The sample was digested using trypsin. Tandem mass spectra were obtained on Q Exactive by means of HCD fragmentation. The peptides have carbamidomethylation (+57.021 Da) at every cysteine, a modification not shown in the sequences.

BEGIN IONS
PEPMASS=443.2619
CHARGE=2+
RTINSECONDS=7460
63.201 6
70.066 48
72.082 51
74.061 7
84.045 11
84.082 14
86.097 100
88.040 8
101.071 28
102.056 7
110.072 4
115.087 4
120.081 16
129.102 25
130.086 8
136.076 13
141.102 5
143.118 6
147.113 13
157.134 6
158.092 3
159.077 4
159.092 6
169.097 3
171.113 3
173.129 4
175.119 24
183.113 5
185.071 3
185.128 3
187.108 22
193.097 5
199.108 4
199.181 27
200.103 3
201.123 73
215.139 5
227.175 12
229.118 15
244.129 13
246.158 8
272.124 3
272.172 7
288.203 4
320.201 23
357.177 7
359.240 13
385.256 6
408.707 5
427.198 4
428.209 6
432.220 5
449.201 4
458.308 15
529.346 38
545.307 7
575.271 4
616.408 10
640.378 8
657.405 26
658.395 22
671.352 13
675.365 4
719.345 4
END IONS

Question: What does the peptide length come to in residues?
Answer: Residue count: 8.

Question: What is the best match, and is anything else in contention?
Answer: DLQAVLAR, 0.99

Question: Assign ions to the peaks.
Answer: 86.097 (imm L/I), 201.123 (a2), 72.082 (imm V), 529.346 (y5), 101.071 (imm Q), 657.405 (y6), 175.119 (y1), 458.308 (y4), 229.118 (b2), 359.240 (y3), 84.045 (imm Q-NH3), 246.158 (y2), 88.040 (a1), 357.177 (b3), 157.134 (LA-CO internal), 143.118 (AV-CO internal), 171.113 (AV internal), 158.092 (y1-NH3), 185.128 (LA internal), 200.103 (QA internal)